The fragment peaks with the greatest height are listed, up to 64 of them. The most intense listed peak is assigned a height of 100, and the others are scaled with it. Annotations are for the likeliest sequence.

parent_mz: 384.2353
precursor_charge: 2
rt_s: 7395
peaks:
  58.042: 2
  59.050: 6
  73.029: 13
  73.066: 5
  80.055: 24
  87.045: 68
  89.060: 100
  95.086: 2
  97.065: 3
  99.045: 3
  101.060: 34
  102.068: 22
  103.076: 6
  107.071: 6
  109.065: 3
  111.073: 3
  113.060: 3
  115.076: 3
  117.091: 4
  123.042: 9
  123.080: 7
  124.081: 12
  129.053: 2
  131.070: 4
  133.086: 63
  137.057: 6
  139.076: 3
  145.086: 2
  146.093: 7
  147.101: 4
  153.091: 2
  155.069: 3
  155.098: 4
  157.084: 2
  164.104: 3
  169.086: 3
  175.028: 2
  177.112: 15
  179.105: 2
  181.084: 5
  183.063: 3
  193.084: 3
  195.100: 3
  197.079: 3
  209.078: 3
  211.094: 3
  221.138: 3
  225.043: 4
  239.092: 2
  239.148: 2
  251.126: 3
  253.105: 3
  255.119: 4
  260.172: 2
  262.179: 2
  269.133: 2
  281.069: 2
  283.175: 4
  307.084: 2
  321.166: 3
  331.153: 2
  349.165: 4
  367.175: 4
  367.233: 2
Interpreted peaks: none made
Possible sequences: {"HGKAAKR": 0.60, "something unlisted": 0.40}

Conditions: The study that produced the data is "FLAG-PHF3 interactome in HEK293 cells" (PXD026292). Origin (species): Homo sapiens. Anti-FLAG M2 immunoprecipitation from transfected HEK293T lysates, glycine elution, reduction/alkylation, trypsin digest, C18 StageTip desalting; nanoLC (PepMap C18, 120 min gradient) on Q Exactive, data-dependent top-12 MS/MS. Sample details: strain: HEK293T; material: cells (anti-FLAG immunoprecipitate); time: 48 h after transfection; extract: glycine eluate, trypsin digest. Cleaved with trypsin. Setup: Q Exactive, HCD.